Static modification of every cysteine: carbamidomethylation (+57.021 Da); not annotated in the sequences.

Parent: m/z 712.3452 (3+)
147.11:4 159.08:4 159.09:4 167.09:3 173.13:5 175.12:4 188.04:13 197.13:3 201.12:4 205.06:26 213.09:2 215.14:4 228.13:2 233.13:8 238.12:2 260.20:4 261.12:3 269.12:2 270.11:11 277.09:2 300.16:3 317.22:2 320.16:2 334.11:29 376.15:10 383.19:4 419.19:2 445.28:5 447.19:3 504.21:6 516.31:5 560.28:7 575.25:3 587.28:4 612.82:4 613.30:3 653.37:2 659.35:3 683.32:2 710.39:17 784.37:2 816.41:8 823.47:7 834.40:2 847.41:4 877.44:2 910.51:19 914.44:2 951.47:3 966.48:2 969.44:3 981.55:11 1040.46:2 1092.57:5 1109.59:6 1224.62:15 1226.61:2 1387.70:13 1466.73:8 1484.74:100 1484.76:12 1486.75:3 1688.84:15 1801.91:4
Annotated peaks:
147.11  y1
260.20  y2
445.28  y4
516.31  y5
653.37  y6
710.39  y7
823.47  y8
910.51  y9
981.55  y10
1109.59  y11
1224.62  y12
612.82  y12^2
1387.70  y13
1484.74  y14
816.41  y15^2
1688.84  y16
1801.91  y17
205.06  b2
334.11  b3
447.19  b4
504.21  b5
1092.57  y11-17
1466.73  y14-18
270.11  b3-64
383.19  b4-64
587.28  b6-64
159.08  AS internal
173.13  SI-28 internal
201.12  SI internal
233.13  PY-28 internal
261.12  PY internal
277.09  M(+15.99)E internal
300.16  EIG internal
376.15  PYD internal
575.25  PYDQA internal
Sequences that fit:
1. GM(+15.99)EIGFPYDQASIGHAGQLK [99%]
Elemental formula: C94H143N25O30S
Monoisotopic mass: 2134.0153 Da
Error: -0.7 ppm
Bonds covered: 17 of 19
Protein: Leucine--tRNA ligase (leuS, Q9HX33)
Residues: 229-248
Measured neutral mass: 2134.014 Da

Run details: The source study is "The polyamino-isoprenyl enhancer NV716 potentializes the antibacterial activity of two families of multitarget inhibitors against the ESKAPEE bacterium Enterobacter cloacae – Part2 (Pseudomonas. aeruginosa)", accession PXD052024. Sample organism: Pseudomonas aeruginosa BWHPSA046. The sample: strain: PAO1; material: total cell lysate; extract: streptavidin enrichment of desthiobiotin-clicked proteins. Proteolysis: trypsin. The mass spectrometer used for acquisition was Q Exactive Plus. Note that fragments of known charge are reported as if singly charged.